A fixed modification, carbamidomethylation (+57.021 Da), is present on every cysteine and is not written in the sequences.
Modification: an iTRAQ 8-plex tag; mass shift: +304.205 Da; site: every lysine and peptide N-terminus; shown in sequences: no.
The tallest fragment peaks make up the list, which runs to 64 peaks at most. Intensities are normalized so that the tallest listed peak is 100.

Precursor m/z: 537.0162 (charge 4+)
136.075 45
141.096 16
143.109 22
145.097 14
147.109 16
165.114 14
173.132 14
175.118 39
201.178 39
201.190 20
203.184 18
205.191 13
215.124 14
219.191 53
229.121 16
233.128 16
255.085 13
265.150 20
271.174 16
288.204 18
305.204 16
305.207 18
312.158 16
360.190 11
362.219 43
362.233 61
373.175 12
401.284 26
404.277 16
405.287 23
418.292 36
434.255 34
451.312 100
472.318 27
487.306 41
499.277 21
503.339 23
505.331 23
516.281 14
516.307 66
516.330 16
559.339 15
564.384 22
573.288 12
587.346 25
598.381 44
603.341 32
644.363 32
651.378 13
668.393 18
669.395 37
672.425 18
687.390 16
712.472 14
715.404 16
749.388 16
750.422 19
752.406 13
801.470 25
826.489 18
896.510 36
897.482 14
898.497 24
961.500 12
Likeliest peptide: EISDETYMAESIALIR (99%)
Formula: C86[13C]7H153N22[15N]O32S
Error: -28.9 ppm
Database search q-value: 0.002
Precursor neutral mass: 2144.036 Da
Order taken from the database: I2-D4, E5-A9, S11-I12
Matched peaks: 136.08 [imm Y]; 175.12 [y1]; 271.17 [y2-17]; 288.20 [y2]; 305.21 [intact tag]; 401.28 [y3]; 434.26 [b1]; 472.32 [y4]; 672.43 [y6]; 749.39 [b4]; 801.47 [y7]; 961.50 [b6-18]

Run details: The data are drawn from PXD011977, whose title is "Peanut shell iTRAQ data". organism=Arachis hypogaea. Conditions of this sample: run type: fraction series; material: shell; extract: high-pH reversed-phase peptide fraction; itraq channels: mixed treatment conditions. Digestion: trypsin. Data acquired on TripleTOF 5600.